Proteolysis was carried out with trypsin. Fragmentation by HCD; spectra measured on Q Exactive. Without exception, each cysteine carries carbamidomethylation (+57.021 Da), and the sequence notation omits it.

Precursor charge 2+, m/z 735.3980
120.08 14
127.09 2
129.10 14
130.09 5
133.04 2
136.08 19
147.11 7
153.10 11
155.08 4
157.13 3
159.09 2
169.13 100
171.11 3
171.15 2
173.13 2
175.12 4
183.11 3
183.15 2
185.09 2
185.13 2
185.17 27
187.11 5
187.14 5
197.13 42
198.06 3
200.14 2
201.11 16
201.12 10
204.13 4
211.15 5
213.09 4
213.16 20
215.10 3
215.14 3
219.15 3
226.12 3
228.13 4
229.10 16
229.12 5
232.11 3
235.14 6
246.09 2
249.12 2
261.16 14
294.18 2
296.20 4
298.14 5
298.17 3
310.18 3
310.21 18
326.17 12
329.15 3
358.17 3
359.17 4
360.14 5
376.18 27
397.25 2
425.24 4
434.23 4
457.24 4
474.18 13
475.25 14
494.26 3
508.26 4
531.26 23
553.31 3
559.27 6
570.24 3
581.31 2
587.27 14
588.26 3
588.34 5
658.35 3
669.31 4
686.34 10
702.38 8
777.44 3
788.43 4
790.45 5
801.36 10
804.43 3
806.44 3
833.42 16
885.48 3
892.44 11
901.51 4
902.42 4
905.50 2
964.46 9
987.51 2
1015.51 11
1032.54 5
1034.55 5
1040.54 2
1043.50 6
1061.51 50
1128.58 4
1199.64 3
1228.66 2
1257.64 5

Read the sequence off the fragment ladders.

At charge 2+, a precursor m/z of 735.3980 gives a neutral mass of 1468.781 Da.

For the y series, read from the C-terminus and start from water plus a proton (19.018):
y1 147.11: +128.09 = K
y2 204.13: +57.02 = G
y3 261.16: +57.03 = G
y4 376.18: +115.02 = a gap consistent with D
y5 475.25: +99.07 = V
y6 588.34: +113.09 = L/I
y7 702.38: +114.04 = N
y8 833.42: +131.04 = M
y9 964.46: +131.04 = M
y10 1061.51: +97.05 = P
y12 1257.64: +196.13 = a gap that may be P + V (this step gives no order)
MH+ exceeds the last y ion by 212.15, corresponding to a gap that may be L/I + V (this step gives no order)

The b ions, taken from the N-terminus, build up from a proton (1.007):
b2 213.16: +212.15 = a gap that may be L/I + V (this step gives no order)
b3 310.21: +97.05 = P

b 310.21 plus y 1061.51 differs from the neutral mass plus two protons by 99.08 = V

That gives (212.15 Da)PVPMMNLV(115.02 Da)GGK; these steps do not settle the rest. L stands for leucine or isoleucine, which have the same mass.

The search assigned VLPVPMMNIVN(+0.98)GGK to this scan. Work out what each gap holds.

Gap 212.15 -> VL (212.152)
Gap 115.02 -> N(+0.98) (115.027)
Whole peptide: calculated 1468.778 Da, measured 1468.781.

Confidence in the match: confident
Ion assignments: 129.10 is y1-H2O, 130.09 is y1-NH3, 147.11 is y1, 185.17 is a2, 187.11 is y2-NH3, 204.13 is y2, 213.16 is b2, 261.16 is y3, 294.18 is PVP internal, 310.21 is b3, 329.15 is VN(+0.98)GG internal, 358.17 is y4-H2O, 359.17 is MNI internal, 360.14 is PMM internal, 376.18 is y4, 474.18 is PMMN internal, 475.25 is y5, 531.26 is y10++, 587.27 is PMMNI internal, 588.34 is y6, 686.34 is PMMNIV internal, 702.38 is y7, 833.42 is y8, 964.46 is y9, 1061.51 is y10, 1257.64 is y12